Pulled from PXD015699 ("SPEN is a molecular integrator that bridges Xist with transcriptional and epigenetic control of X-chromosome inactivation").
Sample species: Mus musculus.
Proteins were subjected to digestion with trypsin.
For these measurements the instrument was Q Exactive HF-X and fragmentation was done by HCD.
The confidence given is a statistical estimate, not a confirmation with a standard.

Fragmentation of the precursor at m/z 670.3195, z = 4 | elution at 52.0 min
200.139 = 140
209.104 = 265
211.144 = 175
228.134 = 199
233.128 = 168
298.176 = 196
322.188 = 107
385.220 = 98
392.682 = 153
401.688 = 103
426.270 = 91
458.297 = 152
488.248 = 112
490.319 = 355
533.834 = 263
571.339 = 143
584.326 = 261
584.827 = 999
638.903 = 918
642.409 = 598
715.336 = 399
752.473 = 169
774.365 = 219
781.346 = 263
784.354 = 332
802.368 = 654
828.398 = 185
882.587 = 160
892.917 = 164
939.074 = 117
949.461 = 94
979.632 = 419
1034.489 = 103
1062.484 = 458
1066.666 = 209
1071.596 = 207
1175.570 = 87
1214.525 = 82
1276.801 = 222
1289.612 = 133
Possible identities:
* AHLSENELEALEKNDMEQMKYR: probable, 90%
PTMs: none | Molecular formula: C112H180N32O40S2 | Intensity explained: 16% | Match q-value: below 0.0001 | Source protein: RNA-binding protein 10 (Rbm10, Q99KG3) | Location: 794-815 | Protein's organism: Mus musculus | Measured neutral mass: 2677.249 Da | Residues whose order the peaks leave open: A1-H2, S4-E7, A10-K13, N14-R22
Peak annotations: y9 = 1214.525, y13++ = 828.398, y14++ = 892.917, y15++ = 949.461, b2 = 209.104, b3 = 322.188, b7 = 781.346, y17-NH3++ = 1062.484
Likely interfering peptide: RLDSENSPYLNLPISPPAKKPLTK (4+, m/z 670.38): b3 = 385.220, y4 = 458.297, b6 = 715.336, b7 = 802.368, y9 = 979.632, y10 = 1066.666, b10 = 1175.570, y12 = 1276.801, b11 = 1289.612